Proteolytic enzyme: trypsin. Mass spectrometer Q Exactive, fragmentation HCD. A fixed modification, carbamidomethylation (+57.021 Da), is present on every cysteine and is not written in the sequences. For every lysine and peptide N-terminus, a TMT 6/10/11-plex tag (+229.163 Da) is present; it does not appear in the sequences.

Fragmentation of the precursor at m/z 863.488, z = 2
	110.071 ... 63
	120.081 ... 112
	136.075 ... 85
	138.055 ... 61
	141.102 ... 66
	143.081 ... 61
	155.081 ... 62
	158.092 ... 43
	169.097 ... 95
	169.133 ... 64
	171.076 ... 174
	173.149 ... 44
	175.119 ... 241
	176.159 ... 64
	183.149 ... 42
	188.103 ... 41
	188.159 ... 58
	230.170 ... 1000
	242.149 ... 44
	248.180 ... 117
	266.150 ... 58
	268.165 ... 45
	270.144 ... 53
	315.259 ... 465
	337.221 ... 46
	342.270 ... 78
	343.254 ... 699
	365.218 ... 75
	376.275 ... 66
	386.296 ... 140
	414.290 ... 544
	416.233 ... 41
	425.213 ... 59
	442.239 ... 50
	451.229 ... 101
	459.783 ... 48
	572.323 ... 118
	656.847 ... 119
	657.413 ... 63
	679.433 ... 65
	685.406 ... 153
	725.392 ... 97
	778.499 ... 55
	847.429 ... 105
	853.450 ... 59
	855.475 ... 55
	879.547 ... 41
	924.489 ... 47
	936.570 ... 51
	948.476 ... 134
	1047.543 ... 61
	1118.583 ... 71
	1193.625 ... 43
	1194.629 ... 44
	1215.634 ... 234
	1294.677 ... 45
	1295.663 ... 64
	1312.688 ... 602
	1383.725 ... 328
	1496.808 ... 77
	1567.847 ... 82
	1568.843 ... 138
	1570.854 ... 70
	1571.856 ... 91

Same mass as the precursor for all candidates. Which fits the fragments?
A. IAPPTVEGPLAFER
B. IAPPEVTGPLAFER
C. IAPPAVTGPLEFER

Choice C, IAPPAVTGPLEFER.

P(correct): 99%
Fragment assignments:
  120.081 immonium F
  141.102 internal AP-CO
  155.081 internal GP
  158.092 y1-NH3
  169.097 internal AP
  175.119 y1
  230.170 cleaved tag
  266.150 internal APP
  268.165 internal PAV
  315.259 a1
  343.254 b1
  365.218 internal PPAV
  386.296 a2
  414.290 b2
  451.229 y3
  656.847 y12++
  679.433 b5
  778.499 b6
  847.429 y7
  879.547 b7
  936.570 b8
  948.476 y8
  1047.543 y9
  1118.583 y10
  1215.634 y11
  1294.677 y12-H2O
  1295.663 y12-NH3
  1312.688 y12
  1383.725 y13